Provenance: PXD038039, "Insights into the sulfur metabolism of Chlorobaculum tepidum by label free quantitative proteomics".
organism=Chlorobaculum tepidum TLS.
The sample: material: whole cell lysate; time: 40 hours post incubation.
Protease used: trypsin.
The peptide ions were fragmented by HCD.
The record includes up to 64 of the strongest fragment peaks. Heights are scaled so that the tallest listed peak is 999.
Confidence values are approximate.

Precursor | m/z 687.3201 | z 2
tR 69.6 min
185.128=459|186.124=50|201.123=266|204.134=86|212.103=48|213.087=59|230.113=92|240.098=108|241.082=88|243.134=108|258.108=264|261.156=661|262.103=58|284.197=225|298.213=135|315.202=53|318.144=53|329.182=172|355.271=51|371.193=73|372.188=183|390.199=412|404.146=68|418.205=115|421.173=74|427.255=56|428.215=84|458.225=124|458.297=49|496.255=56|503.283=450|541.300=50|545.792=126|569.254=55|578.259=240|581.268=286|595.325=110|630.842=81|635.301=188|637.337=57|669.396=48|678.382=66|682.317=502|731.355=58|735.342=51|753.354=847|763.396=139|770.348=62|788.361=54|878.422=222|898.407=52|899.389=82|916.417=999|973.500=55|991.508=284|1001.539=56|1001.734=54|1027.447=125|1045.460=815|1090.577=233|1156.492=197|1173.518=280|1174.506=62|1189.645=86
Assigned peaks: 262.103 = y2 +DQ; 418.205 = y3 +R; 581.268 = y4 +Y; 682.317 = y5 +T; 753.354 = y6 +A; 916.417 = y7 +Y; 1045.460 = y8 +E; 1173.518 = y9 +Q; 201.123 = b2 +SL; 329.182 = b3 +Q; 458.225 = b4 +E; 735.342 = y6-H2O; 898.407 = y7-H2O; 899.389 = y7-NH3; 1027.447 = y8-H2O; 1156.492 = y9-NH3; 578.259 = y9-H2O(2+); 230.113 = int. QE-CO; 240.098 = int. QE-H2O; 258.108 = int. QE; 371.193 = int. LQE; 421.173 = int. QEY
Leading candidate: SLQEYATYRDQ
Reliability: 99%
Theoretical neutral mass: 1372.6259 Da; Precursor error: -0.2 ppm; Intensity explained: 51%; Source protein: Carbamoyl-phosphate synthase, large subunit (carB2, Q8KC34)